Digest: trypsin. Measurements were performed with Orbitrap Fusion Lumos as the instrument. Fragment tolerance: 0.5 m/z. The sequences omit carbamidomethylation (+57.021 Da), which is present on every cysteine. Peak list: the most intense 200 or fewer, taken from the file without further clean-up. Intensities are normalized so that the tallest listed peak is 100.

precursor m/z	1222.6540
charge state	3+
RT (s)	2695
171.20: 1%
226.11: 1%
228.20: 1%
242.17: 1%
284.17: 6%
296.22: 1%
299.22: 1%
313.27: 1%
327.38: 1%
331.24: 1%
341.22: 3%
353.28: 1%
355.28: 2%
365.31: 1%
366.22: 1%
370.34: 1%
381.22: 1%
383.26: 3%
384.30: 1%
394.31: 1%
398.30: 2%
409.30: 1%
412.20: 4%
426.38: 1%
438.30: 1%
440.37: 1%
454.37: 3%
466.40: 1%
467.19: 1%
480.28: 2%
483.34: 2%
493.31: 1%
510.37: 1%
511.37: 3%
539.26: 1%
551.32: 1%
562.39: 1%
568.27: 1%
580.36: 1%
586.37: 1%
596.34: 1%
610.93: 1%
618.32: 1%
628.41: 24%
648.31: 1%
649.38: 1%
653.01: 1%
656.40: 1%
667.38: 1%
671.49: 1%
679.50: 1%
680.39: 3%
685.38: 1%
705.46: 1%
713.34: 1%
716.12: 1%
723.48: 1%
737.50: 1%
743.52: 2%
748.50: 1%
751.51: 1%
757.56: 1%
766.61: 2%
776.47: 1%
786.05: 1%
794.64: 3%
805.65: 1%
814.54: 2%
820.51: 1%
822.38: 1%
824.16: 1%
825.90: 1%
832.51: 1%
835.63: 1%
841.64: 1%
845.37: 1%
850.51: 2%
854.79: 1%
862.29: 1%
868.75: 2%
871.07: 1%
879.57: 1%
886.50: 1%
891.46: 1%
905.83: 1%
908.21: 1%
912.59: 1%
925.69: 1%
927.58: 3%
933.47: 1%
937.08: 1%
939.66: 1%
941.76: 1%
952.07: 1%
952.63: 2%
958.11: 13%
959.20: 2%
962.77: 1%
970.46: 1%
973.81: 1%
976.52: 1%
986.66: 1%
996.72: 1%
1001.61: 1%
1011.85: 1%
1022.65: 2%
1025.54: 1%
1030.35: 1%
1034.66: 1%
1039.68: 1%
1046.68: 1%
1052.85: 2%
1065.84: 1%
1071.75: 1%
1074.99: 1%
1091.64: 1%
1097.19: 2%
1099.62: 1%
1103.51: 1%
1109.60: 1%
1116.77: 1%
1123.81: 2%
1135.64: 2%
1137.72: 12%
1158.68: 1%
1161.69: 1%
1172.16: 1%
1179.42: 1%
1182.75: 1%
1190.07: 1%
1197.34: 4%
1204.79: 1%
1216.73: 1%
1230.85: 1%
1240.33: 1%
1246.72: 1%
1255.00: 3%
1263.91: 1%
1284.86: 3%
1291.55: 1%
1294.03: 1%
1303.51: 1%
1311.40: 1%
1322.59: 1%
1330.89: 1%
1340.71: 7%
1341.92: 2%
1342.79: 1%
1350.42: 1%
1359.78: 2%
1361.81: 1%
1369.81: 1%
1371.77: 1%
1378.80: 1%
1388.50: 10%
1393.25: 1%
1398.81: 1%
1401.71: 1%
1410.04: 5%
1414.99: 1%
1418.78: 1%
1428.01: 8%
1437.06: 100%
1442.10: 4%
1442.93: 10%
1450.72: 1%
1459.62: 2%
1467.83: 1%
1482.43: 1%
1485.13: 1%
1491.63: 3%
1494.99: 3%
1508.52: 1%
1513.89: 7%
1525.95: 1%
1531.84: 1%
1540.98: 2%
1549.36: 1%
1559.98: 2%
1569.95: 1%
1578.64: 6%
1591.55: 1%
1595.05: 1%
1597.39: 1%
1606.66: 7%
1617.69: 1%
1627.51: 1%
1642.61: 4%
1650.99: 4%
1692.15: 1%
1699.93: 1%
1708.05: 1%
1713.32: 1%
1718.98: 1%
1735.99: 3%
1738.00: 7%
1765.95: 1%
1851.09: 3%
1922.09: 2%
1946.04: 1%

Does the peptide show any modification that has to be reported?
None.

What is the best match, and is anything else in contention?
- GLIVAGPADPPGLDAEAVTALSHATGFPILADPLSGVR - 99%

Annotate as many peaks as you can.
m/z 284.17: b3
m/z 355.28: a4
m/z 383.26: b4
m/z 384.30: b4 isotope
m/z 454.37: b5
m/z 511.37: b6
m/z 628.41: y6
m/z 794.64: b9
m/z 814.54: y8
m/z 927.58: y9
m/z 958.11: y29^3
m/z 1137.72: y11
m/z 1197.34: y24^2
m/z 1255.00: y25^2
m/z 1284.86: y12
m/z 1388.50: y28^2
m/z 1428.01: y29-18^2
m/z 1437.06: y29^2
m/z 1442.93: y14
m/z 1513.89: y15
m/z 1578.64: y32^2
m/z 1642.61: y34^2
m/z 1650.99: y16
m/z 1738.00: y17
m/z 1851.09: y18
m/z 1922.09: y19

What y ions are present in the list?
y6, y8, y9, y11, y12, y14, y15, y16, y17, y18, y19, y24, y25, y28, y29, y32 and y34.

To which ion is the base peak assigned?
The ion y29^2 accounts for m/z 1437.06: the last 29 residues (PPGLDAEAVTALSHATGFPILADPLSGVR), charge 2+.